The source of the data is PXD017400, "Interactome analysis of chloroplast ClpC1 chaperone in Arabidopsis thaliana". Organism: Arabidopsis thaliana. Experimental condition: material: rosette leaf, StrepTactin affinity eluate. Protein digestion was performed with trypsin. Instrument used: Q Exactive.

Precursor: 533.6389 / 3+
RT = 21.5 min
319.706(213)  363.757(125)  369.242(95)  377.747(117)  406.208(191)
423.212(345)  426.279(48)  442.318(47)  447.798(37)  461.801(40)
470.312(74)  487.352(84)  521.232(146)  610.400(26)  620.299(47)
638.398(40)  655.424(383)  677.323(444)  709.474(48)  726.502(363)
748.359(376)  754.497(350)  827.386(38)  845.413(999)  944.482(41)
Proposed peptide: RISLK(cam)VPAGVDSGSR 80%; else (cam)-RISLKVPAGVDSGSR 5%
Positional isomers that this scan does not fully resolve.
Fragment assignments for the first candidate:
ion	m/z
b5-NH3++	319.706
b6-NH3++	369.242
b6++	377.747
y4	406.208
y9++	423.212
b7++	426.279
a4	442.318
b8++	461.801
b4	470.312
y5	521.232
y6	620.299
b5-NH3	638.398
b5	655.424
y7	677.323
a6	726.502
y8	748.359
b6	754.497
y9-H2O	827.386
y9	845.413
y10	944.482